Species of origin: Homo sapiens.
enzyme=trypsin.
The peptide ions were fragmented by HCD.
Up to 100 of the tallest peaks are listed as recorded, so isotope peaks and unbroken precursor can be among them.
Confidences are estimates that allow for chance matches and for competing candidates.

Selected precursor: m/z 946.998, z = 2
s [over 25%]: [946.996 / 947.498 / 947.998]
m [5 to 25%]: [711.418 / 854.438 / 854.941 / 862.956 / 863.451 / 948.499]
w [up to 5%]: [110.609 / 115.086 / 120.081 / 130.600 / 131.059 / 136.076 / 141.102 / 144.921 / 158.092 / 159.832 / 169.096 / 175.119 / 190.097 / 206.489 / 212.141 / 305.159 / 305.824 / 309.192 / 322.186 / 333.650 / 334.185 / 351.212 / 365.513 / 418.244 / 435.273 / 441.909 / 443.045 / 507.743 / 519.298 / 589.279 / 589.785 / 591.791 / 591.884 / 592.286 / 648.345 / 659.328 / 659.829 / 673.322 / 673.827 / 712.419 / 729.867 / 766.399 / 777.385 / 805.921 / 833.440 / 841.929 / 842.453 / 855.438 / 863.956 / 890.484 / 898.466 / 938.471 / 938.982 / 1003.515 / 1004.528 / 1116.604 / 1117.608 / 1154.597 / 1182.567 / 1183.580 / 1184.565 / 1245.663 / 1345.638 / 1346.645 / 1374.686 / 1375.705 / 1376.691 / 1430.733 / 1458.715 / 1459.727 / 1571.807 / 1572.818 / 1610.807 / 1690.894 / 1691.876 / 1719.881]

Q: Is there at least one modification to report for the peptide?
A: No, there is none to report.

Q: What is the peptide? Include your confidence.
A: PAPPREEIYEYIIFR (high, 99%)

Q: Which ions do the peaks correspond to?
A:
ion	m/z
y1	175.119
y2	322.186
y3	435.273
y5	711.418
y7	1003.515
y8	1116.604
y9	1245.663
y10	1374.686
y13++	862.956
y14++	898.466
b2	169.096
b5	519.298
b6	648.345
b7	777.385
b10	1182.567
b10++	591.791
b11	1345.638
b11++	673.322
b12	1458.715
b12++	729.867
b13	1571.807
y1-NH3	158.092
y2-NH3	305.159
y3-NH3	418.244
y12-NH3	1610.807
y12-NH3++	805.921
y13-NH3++	854.438
a2	141.102
a12	1430.733
parent-NH3++	938.471
parent++	946.996
internal PPR	351.212
F immonium	120.081
Y immonium	136.076
b11++ isotope	673.827
y5 isotope	712.419
y13-NH3++ isotope	854.941
y13-NH3++ 2nd isotope	855.438
y13++ isotope	863.451
y13++ 2nd isotope	863.956
parent++ isotope	947.498
parent++ 2nd isotope	947.998
parent++ 3rd isotope	948.499
y8 isotope	1117.608
b10 isotope	1183.580
b11 isotope	1346.645
b12 isotope	1459.727
b13 isotope	1572.818

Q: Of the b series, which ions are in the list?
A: b2, b5, b6, b7, b10, b11, b12 and b13.

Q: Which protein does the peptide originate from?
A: Protein LSM14 homolog B (LSM14B, Q9BX40), residues 56 to 70.

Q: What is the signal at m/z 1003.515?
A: Identity of m/z 1003.515: y7 - the last 7 residues (YEYIIFR), charge 1+.

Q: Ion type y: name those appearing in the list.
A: y1, y2, y3, y5, y7, y8, y9, y10, y13 and y14.